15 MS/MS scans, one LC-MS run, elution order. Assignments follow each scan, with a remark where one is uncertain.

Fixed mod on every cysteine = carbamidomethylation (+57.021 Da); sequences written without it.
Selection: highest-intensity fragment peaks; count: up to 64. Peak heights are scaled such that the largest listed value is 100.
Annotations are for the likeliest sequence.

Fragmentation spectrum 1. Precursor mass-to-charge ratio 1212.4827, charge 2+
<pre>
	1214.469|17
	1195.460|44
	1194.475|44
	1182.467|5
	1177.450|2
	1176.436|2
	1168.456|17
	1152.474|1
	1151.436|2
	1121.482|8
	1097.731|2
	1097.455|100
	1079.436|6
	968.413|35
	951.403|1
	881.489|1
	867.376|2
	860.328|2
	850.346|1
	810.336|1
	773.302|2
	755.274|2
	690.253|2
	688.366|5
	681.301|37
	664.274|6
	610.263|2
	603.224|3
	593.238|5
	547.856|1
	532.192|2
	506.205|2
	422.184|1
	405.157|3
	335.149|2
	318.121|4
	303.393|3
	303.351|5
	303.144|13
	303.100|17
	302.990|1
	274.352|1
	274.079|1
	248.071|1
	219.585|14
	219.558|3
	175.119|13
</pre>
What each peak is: no assignments
Proposed peptide: unknown

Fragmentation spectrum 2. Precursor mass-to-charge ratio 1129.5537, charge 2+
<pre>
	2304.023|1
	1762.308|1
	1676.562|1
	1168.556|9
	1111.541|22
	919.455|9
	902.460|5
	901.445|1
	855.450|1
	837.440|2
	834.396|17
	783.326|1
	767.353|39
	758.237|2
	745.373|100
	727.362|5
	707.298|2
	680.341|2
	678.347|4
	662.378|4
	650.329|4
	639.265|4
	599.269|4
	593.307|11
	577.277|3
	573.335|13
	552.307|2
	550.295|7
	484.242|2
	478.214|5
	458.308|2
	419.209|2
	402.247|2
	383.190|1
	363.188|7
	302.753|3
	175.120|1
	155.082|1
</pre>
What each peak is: no assignments
Proposed peptide: unidentified

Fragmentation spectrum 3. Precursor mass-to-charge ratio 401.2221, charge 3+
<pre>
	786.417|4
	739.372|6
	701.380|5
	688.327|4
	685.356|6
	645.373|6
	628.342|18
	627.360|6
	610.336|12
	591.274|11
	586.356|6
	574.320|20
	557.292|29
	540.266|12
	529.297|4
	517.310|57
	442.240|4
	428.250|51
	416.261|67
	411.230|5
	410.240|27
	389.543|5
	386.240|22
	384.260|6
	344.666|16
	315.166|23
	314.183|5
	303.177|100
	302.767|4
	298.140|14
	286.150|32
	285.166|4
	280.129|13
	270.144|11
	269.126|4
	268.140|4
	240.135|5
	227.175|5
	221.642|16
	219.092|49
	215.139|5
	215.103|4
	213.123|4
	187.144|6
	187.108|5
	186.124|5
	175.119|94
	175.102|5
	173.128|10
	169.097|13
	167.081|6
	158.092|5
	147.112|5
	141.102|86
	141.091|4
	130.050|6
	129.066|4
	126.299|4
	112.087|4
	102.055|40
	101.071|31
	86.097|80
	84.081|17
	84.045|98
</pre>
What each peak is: no assignments
Proposed peptide: no confident match

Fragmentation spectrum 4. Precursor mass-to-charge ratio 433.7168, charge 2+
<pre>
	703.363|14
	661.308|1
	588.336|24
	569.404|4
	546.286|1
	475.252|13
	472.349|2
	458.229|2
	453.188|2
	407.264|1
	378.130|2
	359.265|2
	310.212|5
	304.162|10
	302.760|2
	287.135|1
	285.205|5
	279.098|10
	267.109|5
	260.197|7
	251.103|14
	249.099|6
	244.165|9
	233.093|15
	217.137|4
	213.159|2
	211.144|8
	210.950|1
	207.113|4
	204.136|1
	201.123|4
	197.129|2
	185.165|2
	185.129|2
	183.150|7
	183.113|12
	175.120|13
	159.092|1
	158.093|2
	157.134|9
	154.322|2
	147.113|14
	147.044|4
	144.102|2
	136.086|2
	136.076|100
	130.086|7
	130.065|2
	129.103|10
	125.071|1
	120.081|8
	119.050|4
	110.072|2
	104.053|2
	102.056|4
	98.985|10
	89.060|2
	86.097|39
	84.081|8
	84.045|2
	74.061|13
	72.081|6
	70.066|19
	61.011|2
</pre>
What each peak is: 147.113 (y1+ +K), 475.252 (y4+ +DNV), 588.336 (y5+ +L), 703.363 (y6+ +D), 279.098 (b2+ +YD), 129.103 (y1-H2O+), 130.086 (y1-NH3+), 458.229 (y4-NH3+), 251.103 (a2+), 72.081 (immonium V), 84.081 (immonium K-NH3), 86.097 (immonium L/I), 136.076 (immonium Y)
Proposed peptide: YDLDNVK
Probability: 0.60
Other contenders: none
Likely also present: EHWSSTPLVLK, 3+, precursor 432.90. Ions: 260.197 (y2+), 267.109 (b2+), 359.265 (y3+), 453.188 (b3+), 472.349 (y4+), 569.404 (y5+)

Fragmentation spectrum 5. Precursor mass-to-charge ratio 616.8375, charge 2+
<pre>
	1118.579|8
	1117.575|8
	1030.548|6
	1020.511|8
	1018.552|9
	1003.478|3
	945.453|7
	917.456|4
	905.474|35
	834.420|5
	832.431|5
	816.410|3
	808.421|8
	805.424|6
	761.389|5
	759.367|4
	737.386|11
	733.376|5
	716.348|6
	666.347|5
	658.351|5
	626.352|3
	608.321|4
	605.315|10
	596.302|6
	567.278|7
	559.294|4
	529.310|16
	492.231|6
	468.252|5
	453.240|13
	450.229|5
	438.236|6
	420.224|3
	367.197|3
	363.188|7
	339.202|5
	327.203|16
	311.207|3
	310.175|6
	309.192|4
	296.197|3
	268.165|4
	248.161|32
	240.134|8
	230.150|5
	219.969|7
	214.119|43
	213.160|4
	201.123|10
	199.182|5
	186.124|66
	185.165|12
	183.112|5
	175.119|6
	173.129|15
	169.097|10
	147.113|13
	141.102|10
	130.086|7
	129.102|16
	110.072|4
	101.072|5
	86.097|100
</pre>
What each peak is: 147.113 (y1+ +K), 310.175 (y2+ +Y), 438.236 (y3+ +Q), 567.278 (y4+ +E), 666.347 (y5+ +V), 737.386 (y6+ +A), 808.421 (y7+ +A), 905.474 (y8+ +P), 453.240 (y8++), 1018.552 (y9+ +L), 214.119 (b2+ +NV), 327.203 (b3+ +L), 129.102 (y1-H2O+), 130.086 (y1-NH3+), 420.224 (y3-H2O+), 309.192 (b3-H2O+), 186.124 (a2+), 141.102 (internal-PA-CO), 169.097 (internal-PA), 185.165 (internal-VL-CO), 213.160 (internal-VL), 240.134 (internal-PAA), 339.202 (internal-PAAV), 596.302 (internal-PAAVEQ), 86.097 (immonium L/I), 101.072 (immonium Q)
Proposed peptide: NVLPAAVEQYK isolated at M+1
Probability: 0.90
Other contenders: none
Mods: none
Calculated mass: 1230.6608 Da
Intensity explained: 63%

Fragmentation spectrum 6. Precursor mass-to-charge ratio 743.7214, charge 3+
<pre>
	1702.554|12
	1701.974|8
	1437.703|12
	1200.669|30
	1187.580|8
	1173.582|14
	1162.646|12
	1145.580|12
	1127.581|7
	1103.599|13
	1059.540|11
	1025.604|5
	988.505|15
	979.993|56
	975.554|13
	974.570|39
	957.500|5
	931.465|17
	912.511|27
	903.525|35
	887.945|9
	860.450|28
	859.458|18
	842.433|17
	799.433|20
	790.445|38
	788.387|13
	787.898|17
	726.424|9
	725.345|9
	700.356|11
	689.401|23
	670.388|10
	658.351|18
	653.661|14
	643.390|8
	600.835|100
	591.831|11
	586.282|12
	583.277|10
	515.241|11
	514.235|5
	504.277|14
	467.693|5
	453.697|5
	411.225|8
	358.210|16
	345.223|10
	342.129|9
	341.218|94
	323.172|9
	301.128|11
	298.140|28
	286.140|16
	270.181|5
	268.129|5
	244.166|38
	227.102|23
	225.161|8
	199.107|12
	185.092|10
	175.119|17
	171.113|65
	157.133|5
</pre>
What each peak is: no assignments
Proposed peptide: no peptide assigned
Seems to contain ions of: GLDPEALTGKYPPK, 2+, precursor 743.40. Ions: 171.113 (b2+), 244.166 (y2+), 286.140 (b3+), 341.218 (y3+), 583.277 (b6+), 689.401 (y6+), 790.445 (y7+), 903.525 (y8+), 974.570 (y9+), 1145.580 (b11+), 1200.669 (y11+)

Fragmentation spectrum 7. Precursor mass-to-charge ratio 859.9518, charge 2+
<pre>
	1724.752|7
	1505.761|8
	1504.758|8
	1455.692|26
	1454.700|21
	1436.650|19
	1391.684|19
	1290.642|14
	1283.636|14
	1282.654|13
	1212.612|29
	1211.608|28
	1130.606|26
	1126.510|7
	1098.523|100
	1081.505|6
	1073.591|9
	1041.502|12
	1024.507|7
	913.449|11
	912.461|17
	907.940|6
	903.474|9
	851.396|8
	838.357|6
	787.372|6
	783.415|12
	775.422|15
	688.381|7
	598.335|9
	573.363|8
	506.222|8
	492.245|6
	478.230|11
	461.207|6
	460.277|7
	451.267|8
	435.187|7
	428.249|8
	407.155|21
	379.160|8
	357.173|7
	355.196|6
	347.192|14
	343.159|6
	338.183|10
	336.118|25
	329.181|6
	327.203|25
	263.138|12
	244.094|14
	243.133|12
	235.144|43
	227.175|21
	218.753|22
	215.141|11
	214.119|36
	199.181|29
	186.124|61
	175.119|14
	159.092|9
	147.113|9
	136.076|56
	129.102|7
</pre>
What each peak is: no assignments
Proposed peptide: no peptide assigned
Seems to contain ions of: NVLTCGGLQSDLLAEK, 2+, precursor 859.45. Ions: 147.113 (y1+), 214.119 (b2+), 327.203 (b3+), 347.192 (y3+), 428.249 (b4+), 460.277 (y4+), 573.363 (y5+), 775.422 (y7+), 903.474 (y8+), 1073.591 (y10+), 1130.606 (y11+), 1290.642 (y12+), 1391.684 (y13+), 1504.758 (y14+)

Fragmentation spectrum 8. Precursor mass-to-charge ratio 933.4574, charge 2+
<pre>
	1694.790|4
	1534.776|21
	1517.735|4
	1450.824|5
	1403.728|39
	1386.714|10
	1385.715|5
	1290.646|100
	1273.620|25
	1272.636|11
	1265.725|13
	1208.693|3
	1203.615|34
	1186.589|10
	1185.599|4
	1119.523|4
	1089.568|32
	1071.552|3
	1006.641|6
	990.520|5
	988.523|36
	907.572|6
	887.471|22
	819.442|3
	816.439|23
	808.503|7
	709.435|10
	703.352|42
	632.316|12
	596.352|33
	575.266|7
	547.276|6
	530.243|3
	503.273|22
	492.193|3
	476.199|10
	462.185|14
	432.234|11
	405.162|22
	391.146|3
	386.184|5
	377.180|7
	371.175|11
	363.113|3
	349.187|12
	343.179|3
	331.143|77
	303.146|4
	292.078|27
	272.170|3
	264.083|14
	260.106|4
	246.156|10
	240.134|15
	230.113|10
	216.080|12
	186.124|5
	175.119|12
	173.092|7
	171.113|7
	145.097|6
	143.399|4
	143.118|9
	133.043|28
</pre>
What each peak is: no assignments
Proposed peptide: no peptide assigned

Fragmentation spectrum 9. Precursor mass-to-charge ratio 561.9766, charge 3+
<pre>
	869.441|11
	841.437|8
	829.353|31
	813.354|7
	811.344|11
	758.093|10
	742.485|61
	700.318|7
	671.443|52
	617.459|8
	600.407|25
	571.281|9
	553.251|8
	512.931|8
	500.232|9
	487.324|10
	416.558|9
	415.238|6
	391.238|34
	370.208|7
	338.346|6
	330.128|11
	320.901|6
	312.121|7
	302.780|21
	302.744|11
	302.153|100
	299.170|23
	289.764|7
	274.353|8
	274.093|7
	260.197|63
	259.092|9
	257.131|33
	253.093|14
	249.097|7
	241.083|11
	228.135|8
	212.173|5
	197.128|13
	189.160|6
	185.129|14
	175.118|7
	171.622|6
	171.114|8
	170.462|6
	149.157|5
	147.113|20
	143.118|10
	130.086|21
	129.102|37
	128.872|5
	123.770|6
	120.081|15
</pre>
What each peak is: no assignments
Proposed peptide: no peptide assigned

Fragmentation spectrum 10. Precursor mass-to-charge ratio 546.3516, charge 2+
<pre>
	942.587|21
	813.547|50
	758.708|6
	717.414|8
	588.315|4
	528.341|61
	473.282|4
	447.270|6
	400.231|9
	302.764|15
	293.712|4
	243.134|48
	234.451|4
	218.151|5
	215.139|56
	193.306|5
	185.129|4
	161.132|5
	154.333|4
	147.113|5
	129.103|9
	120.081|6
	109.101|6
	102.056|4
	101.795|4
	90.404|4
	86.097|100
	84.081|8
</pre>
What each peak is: no assignments
Proposed peptide: unknown

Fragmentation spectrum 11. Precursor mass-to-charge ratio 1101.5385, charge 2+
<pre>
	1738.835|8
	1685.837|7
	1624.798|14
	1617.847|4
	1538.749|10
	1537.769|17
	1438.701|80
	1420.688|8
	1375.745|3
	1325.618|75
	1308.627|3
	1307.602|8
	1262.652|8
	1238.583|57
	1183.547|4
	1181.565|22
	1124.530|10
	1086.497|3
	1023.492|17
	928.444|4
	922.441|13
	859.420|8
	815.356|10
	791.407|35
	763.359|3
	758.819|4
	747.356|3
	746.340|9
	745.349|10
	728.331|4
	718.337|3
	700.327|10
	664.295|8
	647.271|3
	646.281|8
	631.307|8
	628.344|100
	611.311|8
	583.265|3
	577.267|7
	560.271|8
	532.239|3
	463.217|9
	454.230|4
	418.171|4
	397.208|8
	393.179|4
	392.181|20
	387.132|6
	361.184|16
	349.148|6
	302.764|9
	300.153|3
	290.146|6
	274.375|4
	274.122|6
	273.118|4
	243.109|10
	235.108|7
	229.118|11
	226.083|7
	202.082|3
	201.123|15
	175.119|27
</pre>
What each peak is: no assignments
Proposed peptide: unknown

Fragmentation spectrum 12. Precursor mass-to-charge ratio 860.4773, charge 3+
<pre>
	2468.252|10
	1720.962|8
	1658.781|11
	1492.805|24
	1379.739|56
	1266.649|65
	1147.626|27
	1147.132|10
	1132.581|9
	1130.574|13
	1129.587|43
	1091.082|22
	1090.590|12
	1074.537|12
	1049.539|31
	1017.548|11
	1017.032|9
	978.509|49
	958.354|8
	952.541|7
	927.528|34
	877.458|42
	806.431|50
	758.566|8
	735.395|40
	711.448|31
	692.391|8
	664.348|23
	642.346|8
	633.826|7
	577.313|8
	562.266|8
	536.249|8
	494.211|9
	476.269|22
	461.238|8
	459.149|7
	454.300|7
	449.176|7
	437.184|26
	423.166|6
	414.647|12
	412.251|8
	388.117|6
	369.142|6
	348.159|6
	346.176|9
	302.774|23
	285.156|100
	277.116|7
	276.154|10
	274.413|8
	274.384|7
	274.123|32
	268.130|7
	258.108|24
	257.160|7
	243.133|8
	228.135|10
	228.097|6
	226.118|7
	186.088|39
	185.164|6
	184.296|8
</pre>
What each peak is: no assignments
Proposed peptide: unassigned

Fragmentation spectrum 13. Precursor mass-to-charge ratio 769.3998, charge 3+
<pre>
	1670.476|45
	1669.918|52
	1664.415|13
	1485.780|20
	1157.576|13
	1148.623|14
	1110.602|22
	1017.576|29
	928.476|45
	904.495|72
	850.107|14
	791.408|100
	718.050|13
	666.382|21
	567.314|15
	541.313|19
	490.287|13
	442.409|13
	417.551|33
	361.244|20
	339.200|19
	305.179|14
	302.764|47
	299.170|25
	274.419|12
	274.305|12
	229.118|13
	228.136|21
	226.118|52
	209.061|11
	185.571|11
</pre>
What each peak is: no assignments
Proposed peptide: unknown

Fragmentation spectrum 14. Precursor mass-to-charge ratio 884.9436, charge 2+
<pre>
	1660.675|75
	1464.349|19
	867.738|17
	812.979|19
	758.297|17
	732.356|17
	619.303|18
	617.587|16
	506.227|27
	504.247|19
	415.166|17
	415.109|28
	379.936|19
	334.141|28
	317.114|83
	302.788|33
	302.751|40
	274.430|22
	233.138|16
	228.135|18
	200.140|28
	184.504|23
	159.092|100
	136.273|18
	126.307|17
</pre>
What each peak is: 334.141 (y2+ +WE), 228.135 (b2+ +NL), 506.227 (b4+ +YD), 619.303 (b5+ +I), 200.140 (a2+), 504.247 (internal-IFQD), 159.092 (immonium W)
Proposed peptide: NLYDIIFQDISLWE
Probability: 0.90
Other contenders: none
Mods: none
Calculated mass: 1767.8720 Da
Intensity explained: 32%
Protein: IP16861p (l(2)01289, A2RVF1)
Taxon: Drosophila melanogaster

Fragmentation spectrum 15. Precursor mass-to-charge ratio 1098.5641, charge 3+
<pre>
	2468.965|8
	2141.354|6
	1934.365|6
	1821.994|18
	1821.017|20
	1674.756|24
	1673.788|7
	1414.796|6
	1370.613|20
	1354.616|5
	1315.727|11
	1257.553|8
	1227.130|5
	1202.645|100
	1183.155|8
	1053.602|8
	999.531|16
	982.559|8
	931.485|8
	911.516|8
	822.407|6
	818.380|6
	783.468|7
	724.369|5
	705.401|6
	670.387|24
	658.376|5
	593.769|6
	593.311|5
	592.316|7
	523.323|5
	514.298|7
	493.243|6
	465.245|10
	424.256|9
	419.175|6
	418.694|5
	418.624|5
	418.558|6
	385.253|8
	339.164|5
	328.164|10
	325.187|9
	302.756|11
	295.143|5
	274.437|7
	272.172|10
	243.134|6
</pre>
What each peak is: no assignments
Proposed peptide: no reliable match

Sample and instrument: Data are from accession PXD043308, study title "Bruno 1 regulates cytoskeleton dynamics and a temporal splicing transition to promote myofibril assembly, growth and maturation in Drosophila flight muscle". This one is from Drosophila melanogaster. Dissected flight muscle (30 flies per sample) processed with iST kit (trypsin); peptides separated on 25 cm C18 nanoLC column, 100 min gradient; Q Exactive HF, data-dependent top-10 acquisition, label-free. Sample details: material: flight muscle. Enzyme used for proteolysis: trypsin. Data were collected with HCD fragmentation on Q Exactive HF.